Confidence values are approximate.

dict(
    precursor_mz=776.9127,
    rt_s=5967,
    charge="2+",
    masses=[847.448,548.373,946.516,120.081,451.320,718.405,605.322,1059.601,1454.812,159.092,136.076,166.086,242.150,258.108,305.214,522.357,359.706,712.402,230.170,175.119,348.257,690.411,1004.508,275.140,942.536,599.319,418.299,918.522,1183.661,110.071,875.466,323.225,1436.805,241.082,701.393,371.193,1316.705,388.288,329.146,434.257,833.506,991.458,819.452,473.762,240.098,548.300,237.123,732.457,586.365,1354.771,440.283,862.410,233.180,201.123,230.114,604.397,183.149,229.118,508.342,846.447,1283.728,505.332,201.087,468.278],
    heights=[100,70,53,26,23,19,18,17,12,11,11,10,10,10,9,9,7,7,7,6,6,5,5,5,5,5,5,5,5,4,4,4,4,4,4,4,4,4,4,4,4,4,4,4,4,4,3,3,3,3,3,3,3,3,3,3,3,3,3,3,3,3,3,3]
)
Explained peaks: y(1) 166.086; y(2) 237.123; b(1) 434.257; b(2) 548.300; b(3) 605.322; b(4) 718.405; b(5) 847.448; b(6) 946.516; b(7) 1059.601; b(9) 1316.705; a(4) 690.411; a(5) 819.452; a(6) 918.522; internal EA 201.087; internal EV-CO 201.123; internal EV 229.118; internal QE-CO 230.114; internal QE-H2O 240.098; internal LQ 242.150; internal QE 258.108; internal QEA 329.146; internal LQE 371.193; immonium F 120.081; whole tag 305.214
Putative peptide: [+304.2071]-ENGLEVLQEAF, probability 99%
Molecular formula: C63[13C]7H110N14[15N]2O23 | Monoisotopic mass: 1551.8105 Da | Source protein: DnaJ heat shock protein family (Hsp40) member C13 (Dnajc13, A0A8I6AFJ7) | Residues: 1451-1461 | Taxon: Rattus norvegicus | Termini: one end was not made by the enzyme

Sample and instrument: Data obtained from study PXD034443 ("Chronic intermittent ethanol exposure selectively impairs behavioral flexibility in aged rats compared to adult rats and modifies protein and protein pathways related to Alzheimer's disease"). Species sampled: Rattus norvegicus. Conditions of this sample: material: hippocampus; time: aged (70 weeks old at start); tmt mix: ethanol gavage and water gavage rats; fraction: 15. Digestion protease: trypsin. Data were collected on Q Exactive HF.